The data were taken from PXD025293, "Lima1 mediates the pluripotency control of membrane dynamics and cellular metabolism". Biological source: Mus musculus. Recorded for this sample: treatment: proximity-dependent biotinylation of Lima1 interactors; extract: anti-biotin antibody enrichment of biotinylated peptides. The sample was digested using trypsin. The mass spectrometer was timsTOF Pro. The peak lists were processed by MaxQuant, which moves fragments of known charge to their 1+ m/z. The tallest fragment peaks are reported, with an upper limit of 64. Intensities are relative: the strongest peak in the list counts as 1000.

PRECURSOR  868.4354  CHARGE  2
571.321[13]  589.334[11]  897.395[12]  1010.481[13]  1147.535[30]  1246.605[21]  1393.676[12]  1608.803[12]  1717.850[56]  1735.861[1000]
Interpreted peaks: 897.395: y8 | 1010.481: y9 +L | 1147.535: y10 +H | 1246.605: y11 +V | 1393.676: y12 +F | 589.334: b6 | 571.321: b6-H2O | 1735.861: precursor
Best match: AGTLFVHLC[+57.0215]SESSTVK, 90%
Molecular formula: C75H122N20O25S; Explained intensity: 94%; Bond coverage: 5 of 15; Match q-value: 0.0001; Protein match: ATP synthase mitochondrial F1 complex assembly factor 2 (Atpaf2, Q91YY4); Protein positions: 268-283; Species: Mus musculus; Observed mass: 1734.856 Da; Peptide ends: one end was not made by the enzyme; Residues whose order the peaks leave open: A1-L4, C9-K16